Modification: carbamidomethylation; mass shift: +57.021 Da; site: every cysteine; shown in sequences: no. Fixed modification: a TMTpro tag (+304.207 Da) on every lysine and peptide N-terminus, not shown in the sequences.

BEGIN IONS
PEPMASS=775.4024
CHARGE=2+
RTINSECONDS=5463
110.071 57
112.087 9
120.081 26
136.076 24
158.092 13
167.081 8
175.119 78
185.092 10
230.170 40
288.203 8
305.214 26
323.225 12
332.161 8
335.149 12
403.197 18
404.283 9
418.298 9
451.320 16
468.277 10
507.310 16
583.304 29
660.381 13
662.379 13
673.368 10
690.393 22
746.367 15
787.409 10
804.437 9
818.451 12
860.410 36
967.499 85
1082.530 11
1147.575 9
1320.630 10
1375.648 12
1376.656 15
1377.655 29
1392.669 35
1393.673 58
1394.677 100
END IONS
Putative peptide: YDYNPSFAIR, probability 0.99
Chemical formula: C66[13C]7H105N15[15N]2O20
Theoretical neutral mass: 1548.7897 Da
Precursor error: +0.3 ppm
Share of listed intensity explained: 49%
Bond coverage: 6 of 9
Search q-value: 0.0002
Protein match: 5'-nucleotidase domain-containing protein 2 (NT5DC2, Q9H857)
Protein's organism: Homo sapiens
Residues the ladder does not order: P5-A8
Ion assignments:
175.119,y1+
288.203,y2+
690.393,y6+
804.437,y7+
967.499,y8+
1082.530,y9+
468.277,b1+
583.304,b2+
746.367,b3+
860.410,b4+
158.092,y1-NH3+
673.368,y6-NH3+
787.409,y7-NH3+
167.081,PS-H2O internal
185.092,PS internal
332.161,PSF internal
403.197,PSFA internal
112.087,immonium R-NH3
120.081,immonium F
136.076,immonium Y
305.214,whole tag

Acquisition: The sample was taken from Homo sapiens. The proteins underwent trypsin digestion. Acquisition details: instrument Orbitrap Exploris 480, fragmentation HCD.